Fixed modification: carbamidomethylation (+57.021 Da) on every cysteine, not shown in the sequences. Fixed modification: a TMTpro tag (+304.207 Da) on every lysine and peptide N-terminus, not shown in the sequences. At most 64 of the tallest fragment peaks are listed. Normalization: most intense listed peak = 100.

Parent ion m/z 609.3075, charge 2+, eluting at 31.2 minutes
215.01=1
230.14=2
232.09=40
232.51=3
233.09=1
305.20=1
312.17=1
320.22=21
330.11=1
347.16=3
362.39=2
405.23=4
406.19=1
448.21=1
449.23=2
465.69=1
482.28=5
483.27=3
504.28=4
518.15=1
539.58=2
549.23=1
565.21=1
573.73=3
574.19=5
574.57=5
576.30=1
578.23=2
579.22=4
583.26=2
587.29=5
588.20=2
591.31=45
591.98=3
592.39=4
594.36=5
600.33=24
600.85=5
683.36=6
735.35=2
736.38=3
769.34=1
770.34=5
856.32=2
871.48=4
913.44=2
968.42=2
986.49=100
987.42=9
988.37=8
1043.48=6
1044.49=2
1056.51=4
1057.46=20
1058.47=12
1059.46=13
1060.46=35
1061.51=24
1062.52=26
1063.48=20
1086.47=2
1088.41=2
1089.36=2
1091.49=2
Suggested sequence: GSYASTDGR
Probability: 99%
Calculated monoisotopic mass: 1216.6009 Da | Precursor mass error: -0.3 ppm | Explained intensity: 40% | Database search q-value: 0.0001 | From protein: Extracellular small neutral protease (KY5_3479, A0A291QAH0) | Location: 134-142 | Observed mass: 1216.600 Da
Interpreted peaks: 232.09 = y2 +GR | 347.16 = y3 +D | 856.32 = y8 | 449.23 = b2 +GS | 683.36 = b4 +YA | 770.34 = b5 +S | 871.48 = b6 +T | 986.49 = b7 +D | 1043.48 = b8 +G | 594.36 = b3-H2O | 968.42 = b7-H2O | 600.33 = precursor-H2O²⁺ | 987.42 = b7 isotope | 1044.49 = b8 isotope

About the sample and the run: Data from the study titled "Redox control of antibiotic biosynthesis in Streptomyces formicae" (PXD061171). Biological source: Streptomyces formicae. Protein cleavage by trypsin. Acquisition details: instrument Orbitrap Eclipse, fragmentation CID. Fragments were measured at unit resolution, so match them within 0.5 m/z.